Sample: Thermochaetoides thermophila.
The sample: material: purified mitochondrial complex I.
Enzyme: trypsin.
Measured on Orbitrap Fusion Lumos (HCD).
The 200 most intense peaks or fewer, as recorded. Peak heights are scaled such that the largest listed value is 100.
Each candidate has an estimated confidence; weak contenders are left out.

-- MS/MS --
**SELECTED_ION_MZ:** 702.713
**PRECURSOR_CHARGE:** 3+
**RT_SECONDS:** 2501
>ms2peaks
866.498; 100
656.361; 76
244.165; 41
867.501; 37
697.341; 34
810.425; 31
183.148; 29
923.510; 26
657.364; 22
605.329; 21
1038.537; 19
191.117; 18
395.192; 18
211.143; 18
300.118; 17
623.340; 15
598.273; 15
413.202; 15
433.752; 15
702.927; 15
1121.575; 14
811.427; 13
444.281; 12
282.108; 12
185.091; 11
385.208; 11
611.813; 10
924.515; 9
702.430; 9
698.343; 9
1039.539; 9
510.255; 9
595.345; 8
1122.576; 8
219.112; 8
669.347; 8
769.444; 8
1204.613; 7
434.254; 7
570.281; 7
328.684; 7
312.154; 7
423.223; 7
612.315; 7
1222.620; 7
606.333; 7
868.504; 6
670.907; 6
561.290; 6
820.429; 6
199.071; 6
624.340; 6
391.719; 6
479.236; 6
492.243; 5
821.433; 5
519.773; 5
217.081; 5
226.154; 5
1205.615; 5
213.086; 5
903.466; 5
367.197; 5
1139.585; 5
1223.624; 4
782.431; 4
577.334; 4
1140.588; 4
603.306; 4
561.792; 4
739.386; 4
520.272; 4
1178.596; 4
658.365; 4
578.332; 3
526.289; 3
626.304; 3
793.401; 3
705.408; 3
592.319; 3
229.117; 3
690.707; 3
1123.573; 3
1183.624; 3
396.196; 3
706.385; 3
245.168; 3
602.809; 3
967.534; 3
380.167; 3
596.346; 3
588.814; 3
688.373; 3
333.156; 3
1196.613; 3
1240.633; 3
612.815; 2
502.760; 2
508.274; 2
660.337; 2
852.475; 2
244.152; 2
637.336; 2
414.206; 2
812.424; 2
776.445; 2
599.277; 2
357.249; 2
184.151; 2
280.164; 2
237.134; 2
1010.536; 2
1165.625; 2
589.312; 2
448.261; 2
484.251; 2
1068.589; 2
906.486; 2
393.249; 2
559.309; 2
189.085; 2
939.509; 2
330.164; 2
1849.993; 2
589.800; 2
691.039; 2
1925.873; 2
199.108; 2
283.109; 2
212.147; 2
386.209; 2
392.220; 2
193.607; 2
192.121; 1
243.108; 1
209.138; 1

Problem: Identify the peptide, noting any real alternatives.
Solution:
1. AFNQHVLLDTTPLPDSIPK (confidence 99%)

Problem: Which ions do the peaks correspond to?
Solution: {"183.148": "PL-CO internal", "184.151": "PL-CO internal isotope", "185.091": "PD-CO internal", "189.085": "DT-CO internal", "191.117": "a2", "192.121": "a2 isotope", "199.071": "DT-H2O internal", "199.108": "TP internal", "209.138": "HV-CO internal", "211.143": "PL internal", "212.147": "PL internal isotope", "213.086": "PD internal", "217.081": "DT internal", "219.112": "b2", "226.154": "y2-H2O", "229.117": "LD internal", "237.134": "HV internal", "243.108": "NQ internal", "244.165": "y2", "245.168": "y2 isotope", "282.108": "PDS-H2O internal", "283.109": "PDS-H2O internal isotope", "300.118": "PDS internal", "312.154": "LDT-H2O internal", "328.684": "y6++", "330.164": "LDT internal", "333.156": "b3", "357.249": "y3", "380.167": "NQH internal", "413.202": "LPDS internal", "414.206": "LPDS internal isotope", "423.223": "PLPD internal", "433.752": "y8++", "434.254": "y8++ isotope", "444.281": "y4", "479.236": "NQHV internal", "510.255": "PLPDS internal", "519.773": "b9++", "520.272": "b9++ isotope", "526.289": "y10-NH3++", "559.309": "y5", "561.290": "b10-H2O++", "561.792": "b10-H2O++ isotope", "570.281": "a5", "592.319": "y11++", "598.273": "b5", "599.277": "b5 isotope", "611.813": "b11-H2O++", "612.315": "b11-H2O++ isotope", "612.815": "b11-H2O++ 2nd isotope", "623.340": "PLPDSI internal", "624.340": "PLPDSI internal isotope", "656.361": "y6", "657.364": "y6 isotope", "658.365": "y6 2nd isotope", "660.337": "b12-H2O++", "669.347": "b12++", "697.341": "b6", "698.343": "b6 isotope", "769.444": "y7", "782.431": "a7", "793.401": "b7-NH3", "810.425": "b7", "811.427": "b7 isotope", "812.424": "b7 2nd isotope", "866.498": "y8", "867.501": "y8 isotope", "868.504": "y8 2nd isotope", "906.486": "b8-NH3", "923.510": "b8", "924.515": "b8 isotope", "1010.536": "a9", "1038.537": "b9", "1039.539": "b9 isotope", "1068.589": "y10", "1121.575": "b10-H2O", "1122.576": "b10-H2O isotope", "1123.573": "b10-H2O 2nd isotope", "1139.585": "b10", "1140.588": "b10 isotope", "1183.624": "y11", "1222.620": "b11-H2O", "1223.624": "b11-H2O isotope", "1240.633": "b11"}